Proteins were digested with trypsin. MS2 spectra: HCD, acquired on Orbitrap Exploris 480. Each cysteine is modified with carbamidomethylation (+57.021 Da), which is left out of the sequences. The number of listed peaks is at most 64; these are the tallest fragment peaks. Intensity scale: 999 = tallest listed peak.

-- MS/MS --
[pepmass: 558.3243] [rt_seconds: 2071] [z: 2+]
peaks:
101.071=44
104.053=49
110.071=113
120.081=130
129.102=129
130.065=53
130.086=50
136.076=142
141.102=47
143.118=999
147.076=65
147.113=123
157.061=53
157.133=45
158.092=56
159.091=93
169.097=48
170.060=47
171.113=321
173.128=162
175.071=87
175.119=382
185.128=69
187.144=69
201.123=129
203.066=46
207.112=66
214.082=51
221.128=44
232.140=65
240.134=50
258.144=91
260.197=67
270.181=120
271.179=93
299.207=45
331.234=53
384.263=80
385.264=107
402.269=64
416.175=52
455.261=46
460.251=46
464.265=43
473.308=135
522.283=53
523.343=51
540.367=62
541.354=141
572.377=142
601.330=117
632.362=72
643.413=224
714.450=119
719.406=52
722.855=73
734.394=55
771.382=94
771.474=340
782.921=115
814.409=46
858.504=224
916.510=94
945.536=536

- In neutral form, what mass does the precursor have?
  A neutral mass of 1114.634 Da follows from (m/z − 1.00728) × 2.

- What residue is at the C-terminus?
  K, that is, lysine.

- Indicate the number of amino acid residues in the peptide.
  It contains 13 residues.

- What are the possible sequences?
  {"GISSGAAVAAALK": "very strong"}

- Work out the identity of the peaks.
  y1 147.113
y2 260.197
y3 331.234
y4 402.269
y5 473.308
y6 572.377
y7 643.413
y8 714.450
y9 771.474
y10 858.504
y11 945.536
b2 171.113
b3 258.144
y1-H2O 129.102
y1-NH3 130.086
y4-H2O 384.263
y11-H2O 2+ 464.265
b3-H2O 240.134
a2 143.118
int SS-CO 147.076
int SS-H2O 157.061
int AL-CO 157.133
int IS-CO 173.128
int SS 175.071
int AL 185.128
int IS 201.123